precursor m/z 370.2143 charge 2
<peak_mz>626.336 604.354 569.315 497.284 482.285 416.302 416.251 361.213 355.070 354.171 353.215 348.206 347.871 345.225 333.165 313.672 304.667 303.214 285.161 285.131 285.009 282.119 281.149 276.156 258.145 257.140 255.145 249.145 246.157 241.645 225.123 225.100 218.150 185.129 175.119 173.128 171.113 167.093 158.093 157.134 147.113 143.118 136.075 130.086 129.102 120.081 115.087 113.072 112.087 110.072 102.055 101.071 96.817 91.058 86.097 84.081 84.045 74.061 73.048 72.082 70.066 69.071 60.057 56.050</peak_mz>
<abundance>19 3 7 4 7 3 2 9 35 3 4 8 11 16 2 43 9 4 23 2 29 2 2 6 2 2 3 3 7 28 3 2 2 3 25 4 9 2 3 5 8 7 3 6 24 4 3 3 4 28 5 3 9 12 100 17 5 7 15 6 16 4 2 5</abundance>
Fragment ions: immonium L/I at 86.097; y6^2+ at 313.672; immonium H at 110.072; y4^2+ at 241.645; y1 at 175.119; y5^2+ at 285.161; y6 at 626.336; y3 at 345.225; b2 at 171.113; y6-H2O^2+ at 304.667; precursor-H2O^2+ at 361.213; y2 at 246.157; y5 at 569.315; y4 at 482.285; a2 at 143.118; y5-H2O^2+ at 276.156; immonium V at 72.082; immonium R-NH3 at 112.087; y1-NH3 at 158.093; internal SH at 225.100; internal GSH at 282.119; b3 at 258.145
Best candidate: IGSHVAR
Confidence: 99%
Close rivals: -
Explained intensity: 56% | Cleavages seen: 6 of 6 | Residues whose order the peaks leave open: none

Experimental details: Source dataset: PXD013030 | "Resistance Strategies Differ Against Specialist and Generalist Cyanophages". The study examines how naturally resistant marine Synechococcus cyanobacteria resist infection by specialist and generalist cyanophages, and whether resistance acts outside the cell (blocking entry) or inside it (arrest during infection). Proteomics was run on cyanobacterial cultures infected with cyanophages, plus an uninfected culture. Recorded for this sample: organism: Synechococcus; treatment: uninfected. Proteins were proteolysed with trypsin. These are HCD spectra acquired on Q Exactive.